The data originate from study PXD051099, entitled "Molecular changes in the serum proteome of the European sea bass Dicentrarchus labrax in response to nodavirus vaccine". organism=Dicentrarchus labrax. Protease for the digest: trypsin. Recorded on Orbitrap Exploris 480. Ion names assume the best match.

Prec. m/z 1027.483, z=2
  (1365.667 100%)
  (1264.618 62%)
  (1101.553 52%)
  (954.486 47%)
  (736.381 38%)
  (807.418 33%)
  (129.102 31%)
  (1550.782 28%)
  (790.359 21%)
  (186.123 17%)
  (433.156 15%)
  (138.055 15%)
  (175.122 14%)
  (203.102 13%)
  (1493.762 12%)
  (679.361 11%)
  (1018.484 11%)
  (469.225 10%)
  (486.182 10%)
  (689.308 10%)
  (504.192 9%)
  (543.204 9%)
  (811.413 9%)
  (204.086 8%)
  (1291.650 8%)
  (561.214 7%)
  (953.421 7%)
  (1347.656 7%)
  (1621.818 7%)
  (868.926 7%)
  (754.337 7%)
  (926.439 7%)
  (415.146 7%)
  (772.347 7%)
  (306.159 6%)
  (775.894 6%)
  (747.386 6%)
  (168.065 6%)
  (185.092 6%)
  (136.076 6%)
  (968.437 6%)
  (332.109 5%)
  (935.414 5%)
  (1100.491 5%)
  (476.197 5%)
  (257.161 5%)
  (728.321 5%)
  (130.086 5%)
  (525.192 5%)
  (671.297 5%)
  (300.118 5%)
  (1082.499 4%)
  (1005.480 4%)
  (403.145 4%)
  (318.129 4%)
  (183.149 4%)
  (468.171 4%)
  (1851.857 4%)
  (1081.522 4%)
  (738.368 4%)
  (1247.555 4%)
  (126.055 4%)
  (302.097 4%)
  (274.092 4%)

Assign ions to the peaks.
136.076: Y immonium
185.092: b2-H2O
186.123: int(GK)
203.102: b2
257.161: int(AGK)
300.118: b3-H2O
302.097: int(DDA)
306.159: y2
318.129: b3
332.109: int(TDD)
403.145: int(TDDA)
415.146: b4-H2O
433.156: b4
469.225: y3
476.197: a5
486.182: b5-H2O
504.192: b5
543.204: b6-H2O
561.214: b6
671.297: b7-H2O
679.361: y5
689.308: b7
728.321: b14-NH3²⁺
736.381: y6
747.386: y12²⁺
772.347: b8-H2O
775.894: y13²⁺
790.359: b8
807.418: y7
811.413: y14²⁺
868.926: y15²⁺
926.439: y16²⁺
935.414: b9-H2O
953.421: b9
954.486: y8
1018.484: precursor-H2O²⁺
1100.491: b10
1101.553: y9
1247.555: b11
1264.618: y10
1347.656: y11-H2O
1365.667: y11
1493.762: y12
1550.782: y13
1621.818: y14
1851.857: y16

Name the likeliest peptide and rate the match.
{"TTDDAGKTYFFAGPIYMR": "99%"}